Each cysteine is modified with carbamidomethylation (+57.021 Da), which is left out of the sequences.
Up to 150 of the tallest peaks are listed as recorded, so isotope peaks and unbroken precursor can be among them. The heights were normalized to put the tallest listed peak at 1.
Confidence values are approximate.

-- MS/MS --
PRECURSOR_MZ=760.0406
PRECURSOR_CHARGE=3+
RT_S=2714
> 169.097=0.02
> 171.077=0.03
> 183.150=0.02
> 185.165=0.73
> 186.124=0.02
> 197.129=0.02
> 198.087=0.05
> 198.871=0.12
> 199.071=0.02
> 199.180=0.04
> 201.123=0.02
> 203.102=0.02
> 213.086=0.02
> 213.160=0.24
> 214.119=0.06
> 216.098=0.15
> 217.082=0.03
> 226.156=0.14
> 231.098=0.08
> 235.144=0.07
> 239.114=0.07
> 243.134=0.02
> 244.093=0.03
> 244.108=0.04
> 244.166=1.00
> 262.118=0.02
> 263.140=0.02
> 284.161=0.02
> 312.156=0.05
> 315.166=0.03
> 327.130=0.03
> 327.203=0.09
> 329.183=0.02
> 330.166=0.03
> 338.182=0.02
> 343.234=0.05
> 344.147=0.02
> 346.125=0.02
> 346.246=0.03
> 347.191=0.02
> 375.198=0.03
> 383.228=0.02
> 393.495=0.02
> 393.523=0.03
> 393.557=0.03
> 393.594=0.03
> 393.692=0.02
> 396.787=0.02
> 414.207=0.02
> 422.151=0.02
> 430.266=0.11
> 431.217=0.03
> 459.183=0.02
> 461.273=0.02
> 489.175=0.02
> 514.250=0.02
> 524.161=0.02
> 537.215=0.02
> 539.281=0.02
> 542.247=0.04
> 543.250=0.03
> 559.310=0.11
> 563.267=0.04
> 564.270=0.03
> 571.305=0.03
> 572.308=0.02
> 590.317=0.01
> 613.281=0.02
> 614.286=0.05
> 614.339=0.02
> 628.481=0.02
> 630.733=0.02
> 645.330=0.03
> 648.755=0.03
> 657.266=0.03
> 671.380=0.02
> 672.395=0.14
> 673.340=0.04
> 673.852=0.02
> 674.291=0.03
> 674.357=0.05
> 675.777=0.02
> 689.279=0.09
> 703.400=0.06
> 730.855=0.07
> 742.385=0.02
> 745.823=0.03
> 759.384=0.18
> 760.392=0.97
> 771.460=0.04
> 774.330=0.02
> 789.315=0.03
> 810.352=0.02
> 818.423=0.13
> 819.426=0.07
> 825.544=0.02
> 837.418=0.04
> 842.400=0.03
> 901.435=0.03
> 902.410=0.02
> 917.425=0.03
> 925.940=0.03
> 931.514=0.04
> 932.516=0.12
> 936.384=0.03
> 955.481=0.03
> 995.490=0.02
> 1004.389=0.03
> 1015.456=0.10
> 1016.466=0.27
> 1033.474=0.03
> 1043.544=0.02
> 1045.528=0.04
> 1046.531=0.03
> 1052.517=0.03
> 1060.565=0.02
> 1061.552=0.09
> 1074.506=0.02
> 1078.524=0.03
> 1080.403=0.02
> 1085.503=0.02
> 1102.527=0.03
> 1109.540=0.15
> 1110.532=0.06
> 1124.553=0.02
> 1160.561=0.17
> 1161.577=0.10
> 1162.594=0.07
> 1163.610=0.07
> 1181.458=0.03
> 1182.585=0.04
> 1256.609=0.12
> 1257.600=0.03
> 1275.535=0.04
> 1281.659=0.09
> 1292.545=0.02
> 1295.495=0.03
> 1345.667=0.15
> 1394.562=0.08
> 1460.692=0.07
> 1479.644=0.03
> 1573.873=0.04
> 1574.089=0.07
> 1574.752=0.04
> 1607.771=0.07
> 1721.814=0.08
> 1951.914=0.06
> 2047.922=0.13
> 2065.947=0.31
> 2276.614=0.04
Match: IVNTENFN(+0.98)GKDCNVIESVPK
Est. probability: 99%
Molecular formula: C97H156N26O35S
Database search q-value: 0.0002
Annotated peaks:
mz,ion
185.165,a2
186.124,internal-GK
197.129,internal-VP
198.087,internal-NT-H2O
199.071,internal-ES-H2O
203.102,internal-TE-CO
213.086,internal-TE-H2O
213.160,b2
214.119,internal-VN
216.098,internal-NT
217.082,internal-ES
226.156,y2-H2O
231.098,internal-TE
243.134,internal-IE
244.093,internal-EN
244.166,y2
262.118,internal-NF
284.161,internal-SVP
312.156,internal-IES-H2O
315.166,internal-VNT
327.203,b3
330.166,internal-IES
343.234,y3
430.266,y4
459.183,internal-NTEN
489.175,internal-DCNV
539.281,b5-H2O
559.310,y5
672.395,y6
673.340,y12(2+)
730.855,y13(2+)
745.823,b13-NH3(2+)
771.460,y7
917.425,y16-NH3(2+)
925.940,y16(2+)
1033.474,y18(2+)
1045.528,y9
1046.531,y9 13C
1074.506,y19-NH3(2+)
1160.561,y10
1345.667,y12
1460.692,y13
1607.771,y14
1721.814,y15
1951.914,y17
2047.922,y18-H2O
2065.947,y18

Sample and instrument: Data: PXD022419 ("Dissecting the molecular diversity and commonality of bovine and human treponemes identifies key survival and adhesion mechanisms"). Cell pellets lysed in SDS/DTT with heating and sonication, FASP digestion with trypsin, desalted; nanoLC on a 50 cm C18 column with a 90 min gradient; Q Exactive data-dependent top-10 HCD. The sample: organism: Treponema phagedenis; material: cell pellet. The protease here was trypsin. Source instrument: Q Exactive.